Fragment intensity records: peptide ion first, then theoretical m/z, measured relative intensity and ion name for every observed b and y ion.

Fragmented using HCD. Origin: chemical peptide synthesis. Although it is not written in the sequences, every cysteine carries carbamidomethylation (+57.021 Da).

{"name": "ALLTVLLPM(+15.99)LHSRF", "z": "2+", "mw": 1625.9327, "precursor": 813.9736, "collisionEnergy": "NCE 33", "ms2": {"166.086": [40, "y1"],"185.128": [320, "b2"],"298.213": [170, "b3"],"322.187": [30, "y2"],"399.260": [200, "b4"],"409.219": [60, "y3"],"452.229": [170, "y7(2+)"],"498.329": [170, "b5"],"508.771": [40, "y8(2+)"],"546.278": [70, "y4"],"565.313": [20, "y9(2+)"],"611.413": [110, "b6"],"614.847": [20, "y10(2+)"],"659.362": [50, "y5"],"665.371": [40, "y11(2+)"],"721.913": [30, "y12(2+)"],"903.451": [999, "y7"],"1016.535": [370, "y8"],"1129.619": [450, "y9"],"1228.687": [130, "y10"],"1329.735": [140, "y11"],"1442.819": [30, "y12"]}}

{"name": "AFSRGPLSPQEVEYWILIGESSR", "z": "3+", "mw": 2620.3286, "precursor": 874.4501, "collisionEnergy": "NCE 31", "ms2": {"175.119": [60, "y1"],"219.113": [10, "b2"],"262.151": [60, "y2"],"349.183": [160, "y3"],"457.248": [20, "b9(2+)"],"462.246": [60, "b4"],"478.226": [190, "y4"],"519.267": [10, "b5"],"521.277": [50, "b10(2+)"],"535.247": [999, "y5"],"585.799": [380, "b11(2+)"],"635.333": [160, "b12(2+)"],"648.331": [719, "y6"],"699.854": [270, "b13(2+)"],"729.404": [230, "b7"],"761.415": [959, "y7"],"781.386": [200, "b14(2+)"],"816.436": [500, "b8"],"874.499": [809, "y8"],"930.968": [120, "b16(2+)"],"987.510": [20, "b17(2+)"],"1041.548": [110, "b10"],"1060.579": [490, "y9"],"1170.590": [230, "b11"],"1223.642": [370, "y10"],"1269.659": [110, "b12"],"1352.684": [230, "y11"],"1398.701": [220, "b13"],"1451.753": [60, "y12"],"1561.765": [160, "b14"],"1580.796": [40, "y13"],"1747.844": [20, "b15"]}}

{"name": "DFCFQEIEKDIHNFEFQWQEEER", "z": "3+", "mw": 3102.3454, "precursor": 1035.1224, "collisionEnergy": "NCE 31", "ms2": {"175.119": [509, "y1"],"263.103": [320, "b2"],"304.162": [460, "y2"],"423.133": [999, "b3"],"433.204": [260, "y3"],"562.247": [220, "y4"],"690.305": [350, "y5"],"781.851": [100, "b12(2+)"],"827.303": [180, "b6"],"838.872": [190, "b13(2+)"],"839.866": [270, "y12(2+)"],"876.385": [699, "y6"],"896.408": [110, "y13(2+)"],"1004.443": [440, "y7"],"1017.969": [200, "y15(2+)"],"1050.462": [100, "b16(2+)"],"1082.490": [140, "y16(2+)"],"1139.032": [120, "y17(2+)"],"1151.512": [729, "y8"],"1203.553": [150, "y18(2+)"],"1267.583": [150, "y19(2+)"],"1280.554": [559, "y9"],"1312.551": [310, "b10"],"1341.117": [190, "y20(2+)"],"1421.132": [70, "y21(2+)"],"1425.635": [210, "b11"],"1427.623": [639, "y10"],"1541.666": [629, "y11"],"1678.724": [280, "y12"],"1791.808": [110, "y13"]}}

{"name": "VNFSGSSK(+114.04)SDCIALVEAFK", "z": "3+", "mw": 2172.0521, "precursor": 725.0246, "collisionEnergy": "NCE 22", "ms2": {"147.113": [110, "y1"],"214.119": [999, "b2"],"294.181": [70, "y2"],"361.187": [280, "b3"],"365.218": [100, "y3"],"445.771": [30, "y8(2+)"],"448.219": [120, "b4"],"494.261": [230, "y4"],"505.241": [50, "b5"],"562.254": [60, "b10(2+)"],"593.329": [320, "y5"],"626.816": [40, "y11(2+)"],"642.270": [90, "b11(2+)"],"698.812": [100, "b12(2+)"],"706.413": [450, "y6"],"734.330": [50, "b13(2+)"],"747.885": [70, "y12(2+)"],"777.451": [879, "y7"],"834.917": [80, "y14(2+)"],"863.427": [340, "y15(2+)"],"890.535": [210, "y8"],"906.943": [519, "y16(2+)"],"921.442": [50, "b8"],"980.478": [629, "y17(2+)"],"1037.499": [110, "y18(2+)"],"1050.565": [100, "y9"],"1252.624": [100, "y11"]}}

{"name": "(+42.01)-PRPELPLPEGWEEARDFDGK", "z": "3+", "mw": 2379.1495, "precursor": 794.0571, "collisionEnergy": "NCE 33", "ms2": {"147.113": [90, "y1"],"204.134": [490, "y2"],"296.172": [130, "b2"],"318.179": [30, "b5(2+)"],"319.161": [70, "y3"],"366.706": [120, "b6(2+)"],"404.701": [30, "y7(2+)"],"466.230": [80, "y4"],"469.222": [20, "y8(2+)"],"522.267": [260, "b4"],"533.744": [30, "y9(2+)"],"581.257": [20, "y5"],"626.783": [40, "y10(2+)"],"635.351": [999, "b5"],"655.294": [130, "y11(2+)"],"719.815": [20, "y12(2+)"],"732.404": [20, "b6"],"737.358": [30, "y6"],"768.342": [410, "y13(2+)"],"808.395": [110, "y7"],"845.488": [939, "b7"],"873.410": [30, "y15(2+)"],"900.457": [20, "b15(2+)"],"937.437": [130, "y8"],"957.971": [160, "b16(2+)"],"1031.505": [20, "b17(2+)"],"1043.000": [20, "y18(2+)"],"1066.480": [140, "y9"],"1071.583": [80, "b9"],"1089.019": [390, "b18(2+)"],"1117.529": [60, "b19(2+)"],"1128.605": [130, "b10"],"1252.559": [70, "y10"],"1309.581": [180, "y11"],"1438.623": [70, "y12"],"1535.676": [170, "y13"]}}

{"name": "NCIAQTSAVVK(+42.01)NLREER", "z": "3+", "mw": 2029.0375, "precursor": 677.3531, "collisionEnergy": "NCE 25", "ms2": {"275.081": [240, "b2"],"304.162": [10, "y2"],"388.165": [130, "b3"],"459.202": [40, "b4"],"587.261": [10, "b5"],"592.841": [10, "y9(2+)"],"628.359": [30, "y10(2+)"],"671.875": [110, "y11(2+)"],"722.399": [210, "y12(2+)"],"786.429": [320, "y13(2+)"],"821.947": [999, "y14(2+)"],"878.489": [699, "y15(2+)"],"958.505": [10, "y16(2+)"]}}

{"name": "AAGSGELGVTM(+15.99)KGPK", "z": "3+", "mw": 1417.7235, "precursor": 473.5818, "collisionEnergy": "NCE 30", "ms2": {"143.081": [450, "b2"],"147.113": [110, "y1"],"200.103": [50, "b3"],"244.166": [80, "y2"],"287.135": [20, "b4"],"301.187": [120, "y3"],"417.231": [90, "y8(2+)"],"429.282": [20, "y4"],"473.773": [270, "y9(2+)"],"538.294": [60, "y10(2+)"],"566.805": [220, "y11(2+)"],"576.317": [60, "y5"],"610.321": [220, "y12(2+)"],"638.832": [999, "y13(2+)"],"674.350": [290, "y14(2+)"],"677.365": [240, "y6"],"776.433": [90, "y7"],"833.455": [519, "y8"],"946.539": [170, "y9"]}}

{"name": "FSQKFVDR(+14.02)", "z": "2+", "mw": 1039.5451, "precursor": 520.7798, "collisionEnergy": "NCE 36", "ms2": {"189.135": [569, "y1"],"235.108": [80, "b2"],"304.162": [120, "y2"],"339.700": [90, "y5(2+)"],"403.230": [270, "y3"],"447.246": [190, "y7(2+)"],"491.261": [60, "b4"],"550.298": [999, "y4"],"678.393": [569, "y5"],"806.452": [130, "y6"],"893.484": [110, "y7"]}}

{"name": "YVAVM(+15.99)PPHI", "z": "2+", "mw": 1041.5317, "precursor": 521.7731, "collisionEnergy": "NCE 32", "ms2": {"132.102": [50, "y1"],"263.139": [380, "b2"],"269.161": [120, "y2"],"305.655": [30, "y5(2+)"],"334.176": [120, "b3"],"355.189": [30, "y6(2+)"],"366.214": [110, "y3"],"463.266": [999, "y4"],"610.302": [290, "y5"],"709.370": [150, "y6"],"780.407": [869, "y7"],"879.476": [70, "y8"]}}